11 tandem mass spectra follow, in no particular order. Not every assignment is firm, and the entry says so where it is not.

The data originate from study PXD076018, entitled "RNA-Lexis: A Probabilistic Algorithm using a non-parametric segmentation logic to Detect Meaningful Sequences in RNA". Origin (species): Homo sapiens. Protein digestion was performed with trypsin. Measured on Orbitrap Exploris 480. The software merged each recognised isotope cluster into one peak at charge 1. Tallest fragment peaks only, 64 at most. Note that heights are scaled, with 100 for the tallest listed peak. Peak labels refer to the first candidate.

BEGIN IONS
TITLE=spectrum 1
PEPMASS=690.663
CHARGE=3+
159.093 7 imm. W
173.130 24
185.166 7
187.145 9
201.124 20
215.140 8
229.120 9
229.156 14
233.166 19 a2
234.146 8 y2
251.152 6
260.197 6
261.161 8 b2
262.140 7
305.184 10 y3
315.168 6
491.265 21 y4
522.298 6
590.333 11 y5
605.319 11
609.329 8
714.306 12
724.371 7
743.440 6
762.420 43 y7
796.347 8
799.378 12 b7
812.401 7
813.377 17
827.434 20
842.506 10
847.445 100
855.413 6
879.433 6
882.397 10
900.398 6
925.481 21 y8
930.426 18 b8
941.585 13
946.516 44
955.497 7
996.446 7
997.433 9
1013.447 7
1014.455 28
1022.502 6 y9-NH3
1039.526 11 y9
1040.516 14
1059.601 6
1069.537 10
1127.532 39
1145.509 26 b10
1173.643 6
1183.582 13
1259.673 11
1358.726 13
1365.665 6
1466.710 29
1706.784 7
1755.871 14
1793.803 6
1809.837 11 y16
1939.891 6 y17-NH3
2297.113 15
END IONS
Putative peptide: LFTAHNN[+0.9840]MTNYATVWASK
Est. probability: 0.50
Close rivals: LFTAHN[+0.9840]NMTNYATVWASK 0.50
The peaks do not settle the modification site.

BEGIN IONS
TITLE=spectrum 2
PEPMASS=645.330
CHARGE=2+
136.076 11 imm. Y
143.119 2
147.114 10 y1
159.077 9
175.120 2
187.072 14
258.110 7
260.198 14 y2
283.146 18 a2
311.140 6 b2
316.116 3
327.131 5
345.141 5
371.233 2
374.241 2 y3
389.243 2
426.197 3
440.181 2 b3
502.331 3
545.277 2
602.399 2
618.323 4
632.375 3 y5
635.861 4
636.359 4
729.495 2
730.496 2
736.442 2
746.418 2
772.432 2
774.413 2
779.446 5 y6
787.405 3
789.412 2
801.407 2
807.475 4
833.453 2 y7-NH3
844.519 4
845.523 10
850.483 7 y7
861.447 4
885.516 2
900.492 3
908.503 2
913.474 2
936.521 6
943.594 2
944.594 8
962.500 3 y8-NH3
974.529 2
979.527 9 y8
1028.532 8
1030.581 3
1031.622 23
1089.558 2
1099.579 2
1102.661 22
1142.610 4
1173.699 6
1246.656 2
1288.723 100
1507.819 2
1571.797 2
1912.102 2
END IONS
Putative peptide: FYEAFSK[+43.0058]NLK
Est. probability: 0.85
Modifications: carbamylation on K7
Calculated mass: 1288.6452 Da

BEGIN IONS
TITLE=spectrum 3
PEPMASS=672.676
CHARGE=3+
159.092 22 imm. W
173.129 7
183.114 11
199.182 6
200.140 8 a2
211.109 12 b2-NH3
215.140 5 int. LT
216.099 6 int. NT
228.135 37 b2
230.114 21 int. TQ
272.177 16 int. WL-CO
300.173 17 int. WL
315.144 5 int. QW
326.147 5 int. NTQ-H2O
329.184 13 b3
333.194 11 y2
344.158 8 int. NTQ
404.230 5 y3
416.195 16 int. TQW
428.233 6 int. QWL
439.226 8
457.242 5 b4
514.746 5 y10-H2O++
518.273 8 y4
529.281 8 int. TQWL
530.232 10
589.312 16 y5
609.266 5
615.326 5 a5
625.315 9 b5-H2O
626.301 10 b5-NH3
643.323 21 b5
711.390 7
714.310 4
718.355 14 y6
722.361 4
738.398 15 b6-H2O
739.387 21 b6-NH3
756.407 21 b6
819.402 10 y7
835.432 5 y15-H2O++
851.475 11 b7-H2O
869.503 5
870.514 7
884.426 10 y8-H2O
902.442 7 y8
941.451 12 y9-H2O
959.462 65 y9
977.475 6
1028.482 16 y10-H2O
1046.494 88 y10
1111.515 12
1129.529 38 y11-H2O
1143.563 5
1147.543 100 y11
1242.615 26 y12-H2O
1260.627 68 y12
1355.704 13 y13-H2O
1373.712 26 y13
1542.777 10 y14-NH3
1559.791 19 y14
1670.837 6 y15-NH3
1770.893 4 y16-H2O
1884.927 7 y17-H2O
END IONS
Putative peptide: INTQWLLTSGT[-18.0106]TEANAWK
Est. probability: 0.85
Modifications: dehydration on T11
Calculated mass: 2015.0112 Da

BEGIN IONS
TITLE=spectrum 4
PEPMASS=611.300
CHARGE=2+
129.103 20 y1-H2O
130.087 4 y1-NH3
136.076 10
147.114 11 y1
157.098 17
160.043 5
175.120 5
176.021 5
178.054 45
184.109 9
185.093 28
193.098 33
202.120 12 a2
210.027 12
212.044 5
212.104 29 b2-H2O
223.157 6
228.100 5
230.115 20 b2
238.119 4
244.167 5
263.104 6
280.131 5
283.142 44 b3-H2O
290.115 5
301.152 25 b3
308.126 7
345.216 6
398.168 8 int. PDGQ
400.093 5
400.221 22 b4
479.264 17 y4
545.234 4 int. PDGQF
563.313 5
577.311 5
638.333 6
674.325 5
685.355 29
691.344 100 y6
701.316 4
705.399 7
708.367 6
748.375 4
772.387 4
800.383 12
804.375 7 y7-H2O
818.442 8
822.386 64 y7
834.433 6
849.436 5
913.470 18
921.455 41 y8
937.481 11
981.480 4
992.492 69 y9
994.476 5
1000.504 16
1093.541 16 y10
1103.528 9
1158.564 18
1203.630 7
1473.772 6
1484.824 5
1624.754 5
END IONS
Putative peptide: [+57.0215]-ATAVMPDGQFK
Est. probability: 0.85
Modifications: carbamidomethylation on the N-terminus
Calculated mass: 1220.5860 Da

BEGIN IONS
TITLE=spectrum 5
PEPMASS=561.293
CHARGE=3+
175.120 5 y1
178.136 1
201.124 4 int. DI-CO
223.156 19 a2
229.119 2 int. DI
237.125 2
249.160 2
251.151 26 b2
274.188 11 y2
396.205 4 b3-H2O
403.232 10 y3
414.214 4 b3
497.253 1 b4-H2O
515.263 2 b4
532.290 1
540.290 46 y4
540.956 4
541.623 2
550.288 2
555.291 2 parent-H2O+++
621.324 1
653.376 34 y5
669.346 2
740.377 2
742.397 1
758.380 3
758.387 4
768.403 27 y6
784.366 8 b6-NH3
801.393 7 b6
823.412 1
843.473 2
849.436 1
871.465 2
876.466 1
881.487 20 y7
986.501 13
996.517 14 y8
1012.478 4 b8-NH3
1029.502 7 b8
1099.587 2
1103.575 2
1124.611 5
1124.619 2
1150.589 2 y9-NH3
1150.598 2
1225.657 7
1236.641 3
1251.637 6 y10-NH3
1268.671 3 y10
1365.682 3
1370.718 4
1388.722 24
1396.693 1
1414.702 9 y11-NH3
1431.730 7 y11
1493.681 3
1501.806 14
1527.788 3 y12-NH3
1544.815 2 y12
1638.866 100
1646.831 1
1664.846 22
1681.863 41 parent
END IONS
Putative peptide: HLYTK[+43.0058]DIDIHEVR
Est. probability: 0.90
Modifications: carbamylation on K5
Calculated mass: 1680.8584 Da

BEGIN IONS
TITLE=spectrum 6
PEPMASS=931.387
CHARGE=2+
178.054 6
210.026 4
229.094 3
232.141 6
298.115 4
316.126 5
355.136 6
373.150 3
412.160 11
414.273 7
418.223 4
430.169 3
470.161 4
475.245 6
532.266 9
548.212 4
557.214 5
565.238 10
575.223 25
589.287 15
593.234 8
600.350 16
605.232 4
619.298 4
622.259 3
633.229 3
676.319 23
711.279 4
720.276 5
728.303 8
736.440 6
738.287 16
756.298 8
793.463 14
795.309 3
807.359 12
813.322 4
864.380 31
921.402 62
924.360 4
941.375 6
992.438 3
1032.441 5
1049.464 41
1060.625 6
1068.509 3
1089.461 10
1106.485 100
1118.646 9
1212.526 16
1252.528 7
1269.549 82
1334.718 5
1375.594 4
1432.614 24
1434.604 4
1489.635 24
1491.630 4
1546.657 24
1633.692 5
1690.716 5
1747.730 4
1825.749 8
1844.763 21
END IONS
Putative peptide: no reliable match

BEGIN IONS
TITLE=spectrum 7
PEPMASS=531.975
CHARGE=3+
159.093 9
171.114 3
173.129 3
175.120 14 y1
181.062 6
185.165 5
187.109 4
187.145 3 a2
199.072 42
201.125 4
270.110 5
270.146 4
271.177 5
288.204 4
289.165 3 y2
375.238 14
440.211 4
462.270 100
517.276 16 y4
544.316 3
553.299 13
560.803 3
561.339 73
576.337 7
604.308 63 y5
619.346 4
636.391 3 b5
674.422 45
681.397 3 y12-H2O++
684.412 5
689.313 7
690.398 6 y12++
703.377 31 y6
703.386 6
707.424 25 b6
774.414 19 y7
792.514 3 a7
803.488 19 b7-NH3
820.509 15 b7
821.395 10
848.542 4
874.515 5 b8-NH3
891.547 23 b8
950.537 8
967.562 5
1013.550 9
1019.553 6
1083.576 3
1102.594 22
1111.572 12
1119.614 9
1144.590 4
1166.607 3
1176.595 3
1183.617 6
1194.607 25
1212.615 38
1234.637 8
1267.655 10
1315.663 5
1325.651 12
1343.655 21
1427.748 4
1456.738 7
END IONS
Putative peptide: TLHIK[+43.0058]ALAVSDLNR
Est. probability: 0.85
Close rivals: [+43.0058]-TLHIKALAVSDLNR 0.05
The peaks do not settle the modification site.
Modifications: carbamylation on K5
Calculated mass: 1592.8998 Da

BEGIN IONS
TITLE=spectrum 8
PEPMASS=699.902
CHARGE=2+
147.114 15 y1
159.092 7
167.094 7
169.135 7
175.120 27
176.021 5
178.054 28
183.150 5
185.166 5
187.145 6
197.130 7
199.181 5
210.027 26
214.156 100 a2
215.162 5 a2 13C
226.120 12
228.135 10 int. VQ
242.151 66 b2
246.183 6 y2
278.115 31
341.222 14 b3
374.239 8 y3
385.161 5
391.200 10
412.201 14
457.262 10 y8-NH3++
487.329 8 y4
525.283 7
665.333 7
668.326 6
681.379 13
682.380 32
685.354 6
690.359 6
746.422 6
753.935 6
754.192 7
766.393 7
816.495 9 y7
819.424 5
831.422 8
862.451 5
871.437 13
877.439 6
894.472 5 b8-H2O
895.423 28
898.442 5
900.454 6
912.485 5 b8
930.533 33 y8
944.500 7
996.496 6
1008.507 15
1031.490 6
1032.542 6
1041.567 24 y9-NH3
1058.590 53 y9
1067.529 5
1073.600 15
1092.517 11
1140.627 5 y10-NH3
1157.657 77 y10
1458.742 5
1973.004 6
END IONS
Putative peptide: [+57.0215]-ALVQNDTLLQVK
Est. probability: 0.60

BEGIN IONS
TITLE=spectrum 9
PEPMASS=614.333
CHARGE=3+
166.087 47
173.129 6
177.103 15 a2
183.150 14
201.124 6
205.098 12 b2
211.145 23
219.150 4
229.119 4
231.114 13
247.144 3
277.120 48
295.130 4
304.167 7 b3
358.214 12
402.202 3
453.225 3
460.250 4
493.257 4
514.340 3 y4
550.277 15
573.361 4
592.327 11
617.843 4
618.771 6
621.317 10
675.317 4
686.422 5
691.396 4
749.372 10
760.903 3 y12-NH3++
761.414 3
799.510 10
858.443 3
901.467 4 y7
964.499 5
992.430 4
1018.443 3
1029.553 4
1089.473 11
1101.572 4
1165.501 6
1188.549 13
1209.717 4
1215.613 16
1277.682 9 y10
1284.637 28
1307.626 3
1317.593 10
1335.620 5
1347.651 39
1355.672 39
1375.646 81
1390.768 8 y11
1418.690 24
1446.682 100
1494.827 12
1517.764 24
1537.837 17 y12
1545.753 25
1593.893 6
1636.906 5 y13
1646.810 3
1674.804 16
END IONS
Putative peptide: GFVFITFKEEEPVK[+43.0058]K
Est. probability: 0.30
Close rivals: GFVFITFKEEEPVKK[+43.0058] 0.10
The peaks do not settle the modification site.

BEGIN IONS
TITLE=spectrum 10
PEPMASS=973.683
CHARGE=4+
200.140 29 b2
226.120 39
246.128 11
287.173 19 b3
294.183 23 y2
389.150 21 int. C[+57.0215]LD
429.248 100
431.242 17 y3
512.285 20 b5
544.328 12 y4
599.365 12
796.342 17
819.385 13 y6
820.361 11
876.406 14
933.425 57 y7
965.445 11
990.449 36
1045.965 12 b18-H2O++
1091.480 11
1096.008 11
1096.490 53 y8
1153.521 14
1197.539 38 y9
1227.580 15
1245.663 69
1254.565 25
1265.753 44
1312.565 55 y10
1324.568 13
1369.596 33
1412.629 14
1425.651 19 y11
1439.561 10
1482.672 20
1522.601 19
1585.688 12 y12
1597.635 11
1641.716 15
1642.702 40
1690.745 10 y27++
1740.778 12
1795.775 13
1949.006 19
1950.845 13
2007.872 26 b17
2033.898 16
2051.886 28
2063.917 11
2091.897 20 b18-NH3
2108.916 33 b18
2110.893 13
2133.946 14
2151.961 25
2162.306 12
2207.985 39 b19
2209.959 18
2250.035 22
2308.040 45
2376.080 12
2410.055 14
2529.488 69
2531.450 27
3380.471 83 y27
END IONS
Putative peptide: AKSPQPPVEEEDEH[+57.0215]FDDTVVC[+57.0215]LDTYNC[+57.0215]DLHFK
Est. probability: 0.15
Close rivals: AKSPQPPVEEEDEHFDDTVVC[+57.0215]LD[+57.0215]TYNC[+57.0215]DLHFK 0.15; AKSPQPPVEEEDEHFDDTVVC[+57.0215]LDTYNC[+57.0215]D[+57.0215]LHFK 0.10
The peaks do not settle the modification site.

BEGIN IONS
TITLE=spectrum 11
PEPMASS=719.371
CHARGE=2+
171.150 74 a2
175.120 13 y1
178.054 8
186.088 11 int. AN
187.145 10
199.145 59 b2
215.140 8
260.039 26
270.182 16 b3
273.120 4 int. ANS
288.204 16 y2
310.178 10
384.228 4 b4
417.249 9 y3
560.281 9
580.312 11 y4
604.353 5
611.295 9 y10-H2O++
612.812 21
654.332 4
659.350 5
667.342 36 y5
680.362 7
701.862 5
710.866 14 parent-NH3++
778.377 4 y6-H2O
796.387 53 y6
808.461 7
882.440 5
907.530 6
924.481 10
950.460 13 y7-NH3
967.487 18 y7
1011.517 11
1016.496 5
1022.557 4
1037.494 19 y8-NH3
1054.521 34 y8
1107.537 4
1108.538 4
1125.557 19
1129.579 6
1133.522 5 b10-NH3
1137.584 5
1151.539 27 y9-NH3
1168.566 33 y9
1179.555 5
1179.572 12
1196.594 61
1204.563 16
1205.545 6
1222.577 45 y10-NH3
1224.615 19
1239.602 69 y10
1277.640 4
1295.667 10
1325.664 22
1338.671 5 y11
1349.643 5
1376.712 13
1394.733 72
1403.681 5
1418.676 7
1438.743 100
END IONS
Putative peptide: VVANSK[+43.0058]ESYELR
Est. probability: 0.90
Modifications: carbamylation on K6
Calculated mass: 1436.7260 Da